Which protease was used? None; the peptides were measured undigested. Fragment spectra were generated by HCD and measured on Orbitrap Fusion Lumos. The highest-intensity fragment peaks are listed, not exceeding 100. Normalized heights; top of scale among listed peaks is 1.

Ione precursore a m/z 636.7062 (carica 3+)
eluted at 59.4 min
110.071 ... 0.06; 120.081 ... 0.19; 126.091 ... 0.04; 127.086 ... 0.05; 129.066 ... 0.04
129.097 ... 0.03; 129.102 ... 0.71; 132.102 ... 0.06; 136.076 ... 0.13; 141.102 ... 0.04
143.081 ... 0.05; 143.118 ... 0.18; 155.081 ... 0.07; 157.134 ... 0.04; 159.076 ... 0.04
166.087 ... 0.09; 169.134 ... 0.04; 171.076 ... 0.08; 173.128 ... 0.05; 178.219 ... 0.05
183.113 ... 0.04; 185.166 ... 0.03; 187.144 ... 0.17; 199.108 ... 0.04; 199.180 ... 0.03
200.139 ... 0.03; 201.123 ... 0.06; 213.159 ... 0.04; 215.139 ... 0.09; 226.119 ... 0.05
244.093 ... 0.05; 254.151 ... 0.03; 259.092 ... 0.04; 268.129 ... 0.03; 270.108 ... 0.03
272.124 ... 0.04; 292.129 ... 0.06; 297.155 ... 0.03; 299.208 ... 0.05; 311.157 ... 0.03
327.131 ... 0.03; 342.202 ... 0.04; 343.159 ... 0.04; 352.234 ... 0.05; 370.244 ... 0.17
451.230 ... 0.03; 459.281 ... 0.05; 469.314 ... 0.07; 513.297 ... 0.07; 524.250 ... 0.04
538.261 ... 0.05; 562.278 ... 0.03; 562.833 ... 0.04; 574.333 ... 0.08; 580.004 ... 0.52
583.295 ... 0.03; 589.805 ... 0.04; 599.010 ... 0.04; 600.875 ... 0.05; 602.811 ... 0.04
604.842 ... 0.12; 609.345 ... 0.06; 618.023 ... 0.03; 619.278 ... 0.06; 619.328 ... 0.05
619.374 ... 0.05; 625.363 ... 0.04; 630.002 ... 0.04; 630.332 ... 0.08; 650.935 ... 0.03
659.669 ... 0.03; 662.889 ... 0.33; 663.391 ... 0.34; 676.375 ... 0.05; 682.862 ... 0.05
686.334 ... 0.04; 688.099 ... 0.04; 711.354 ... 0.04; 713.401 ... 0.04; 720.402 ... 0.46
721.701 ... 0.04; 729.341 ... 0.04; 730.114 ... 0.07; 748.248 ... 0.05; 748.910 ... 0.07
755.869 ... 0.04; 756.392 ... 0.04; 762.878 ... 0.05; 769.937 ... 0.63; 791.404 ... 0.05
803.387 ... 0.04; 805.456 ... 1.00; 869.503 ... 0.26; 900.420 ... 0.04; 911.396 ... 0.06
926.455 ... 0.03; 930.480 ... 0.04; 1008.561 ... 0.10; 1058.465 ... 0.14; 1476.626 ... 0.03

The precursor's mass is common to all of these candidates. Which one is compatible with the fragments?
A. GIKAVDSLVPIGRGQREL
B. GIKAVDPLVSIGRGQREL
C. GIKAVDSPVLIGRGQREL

Best fit: A
Compare the matched b and y ions: 12 for A, 9 for B and 10 for C.

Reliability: high, 99%
Fragment ions: 805.456 (y15(2+)); 769.937 (y14(2+)); 580.004 (y16(3+)); 720.402 (y13(2+)); 663.391 (y12(2+) 13C); 662.889 (y12(2+)); 869.503 (y16(2+)); 143.118 (a2); 370.244 (b4); 1008.561 (y9-NH3); 469.314 (b5); 513.297 (y9(2+)); 609.345 (int. PIGRGQ); 132.102 (y1); 619.374 (y11(2+)); 352.234 (b4-H2O); 299.208 (b3); 141.102 (b3-H2O(2+)); 562.833 (y10(2+))